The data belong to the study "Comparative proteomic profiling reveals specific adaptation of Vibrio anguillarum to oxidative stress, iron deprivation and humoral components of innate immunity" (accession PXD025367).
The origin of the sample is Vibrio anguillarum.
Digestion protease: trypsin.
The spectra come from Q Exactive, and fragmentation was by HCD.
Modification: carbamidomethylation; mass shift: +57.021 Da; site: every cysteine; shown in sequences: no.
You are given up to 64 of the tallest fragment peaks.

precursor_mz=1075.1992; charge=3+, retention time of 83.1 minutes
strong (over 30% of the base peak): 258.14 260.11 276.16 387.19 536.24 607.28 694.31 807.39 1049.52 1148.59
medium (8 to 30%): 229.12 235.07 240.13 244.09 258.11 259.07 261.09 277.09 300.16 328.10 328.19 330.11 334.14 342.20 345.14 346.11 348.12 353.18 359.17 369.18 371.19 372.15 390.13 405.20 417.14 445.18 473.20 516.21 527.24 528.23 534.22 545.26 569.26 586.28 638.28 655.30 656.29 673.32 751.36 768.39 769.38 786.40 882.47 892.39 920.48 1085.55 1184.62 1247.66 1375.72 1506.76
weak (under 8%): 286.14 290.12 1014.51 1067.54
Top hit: SITNEQILDAVAEM[Oxidation]SVMQVVELISAMEEK
Chance of being right: 0.95
Other candidates: SITNEQILDAVAEMSVM[Oxidation]QVVELISAMEEK (confidence 0.05)
The fragments leave the site open.
Modifications: oxidation on M14 | Elemental formula: C136H231N33O50S3 | Calculated monoisotopic mass: 3222.5710 Da | Share of listed intensity explained: 86% | Bonds covered: 18 of 28 | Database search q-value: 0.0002 | Protein match: Large ribosomal subunit protein bL12 (rplL, A0A191W0Z4) | Location: 2-30 | Stretches of unproven order: S1-E5, L8-D9, A12-V16, E28-K29
Marked peaks (top candidate):
- 229.12: internal-LD
- 235.07: internal-M[Oxidation]S
- 244.09: internal-NE
- 258.11: internal-EQ
- 258.14: y2-H2O
- 259.07: internal-EM[Oxidation]-H2O
- 260.11: y4-NH3^2
- 261.09: internal-ME
- 276.16: y2
- 277.09: internal-EM[Oxidation]
- 286.14: internal-DAV
- 290.12: internal-SAM
- 300.16: internal-LDA
- 328.19: internal-VVE
- 330.11: internal-AEM[Oxidation]-H2O
- 334.14: internal-M[Oxidation]SV
- 342.20: internal-ILD
- 345.14: internal-TNE
- 348.12: internal-AEM[Oxidation]
- 353.18: internal-EQI-H2O
- 359.17: internal-VMQ
- 371.19: internal-EQI
- 372.15: internal-NEQ
- 387.19: y3-H2O
- 390.13: internal-MEE
- 405.20: y3
- 473.20: internal-TNEQ
- 527.24: b5-H2O
- 528.23: b5-NH3
- 536.24: y4
- 545.26: b5
- 607.28: y5
- 655.30: b6-H2O
- 656.29: b6-NH3
- 673.32: b6
- 694.31: y6
- 768.39: b7-H2O
- 769.38: b7-NH3
- 786.40: b7
- 807.39: y7
- 882.47: b8-NH3
- 920.48: y8
- 1014.51: b9
- 1049.52: y9
- 1067.54: b10-H2O
- 1085.55: b10
- 1148.59: y10
- 1184.62: b11
- 1247.66: y11
- 1375.72: y12
- 1506.76: y13